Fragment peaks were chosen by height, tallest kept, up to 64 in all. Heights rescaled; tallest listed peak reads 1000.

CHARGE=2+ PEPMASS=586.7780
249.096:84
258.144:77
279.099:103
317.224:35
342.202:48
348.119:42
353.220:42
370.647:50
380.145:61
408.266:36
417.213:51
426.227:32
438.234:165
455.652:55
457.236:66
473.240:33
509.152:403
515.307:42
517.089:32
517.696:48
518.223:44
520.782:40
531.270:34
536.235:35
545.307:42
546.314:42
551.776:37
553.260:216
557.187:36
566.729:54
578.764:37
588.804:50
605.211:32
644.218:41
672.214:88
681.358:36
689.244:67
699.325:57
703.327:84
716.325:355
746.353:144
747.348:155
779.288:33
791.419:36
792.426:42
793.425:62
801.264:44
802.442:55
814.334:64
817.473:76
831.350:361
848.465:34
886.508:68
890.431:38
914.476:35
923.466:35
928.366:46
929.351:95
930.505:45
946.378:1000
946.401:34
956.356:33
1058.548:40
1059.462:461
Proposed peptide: LLDDYDYQK
Probability correct: 99%
Chemical formula: C53H77N11O19 | Calculated mass: 1171.5397 Da | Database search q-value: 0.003 | Neutral mass: 1171.541 Da | Stretches of unproven order: Y7-K9
Fragment matches: 258.144 -> y2-NH3+; 279.099 -> internal DY; 342.202 -> b3+; 438.234 -> y3+; 509.152 -> internal DDYD; 536.235 -> y4-NH3+; 553.260 -> y4+; 557.187 -> internal DYDY; 716.325 -> y5+; 831.350 -> y6+; 928.366 -> y7-H2O+; 929.351 -> y7-NH3+; 946.378 -> y7+; 1059.462 -> y8+

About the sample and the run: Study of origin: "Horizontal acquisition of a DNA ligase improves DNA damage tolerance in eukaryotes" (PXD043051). Biological source: Adineta vaga. Proteolysis: trypsin. Mass spectrometer used: timsTOF Pro.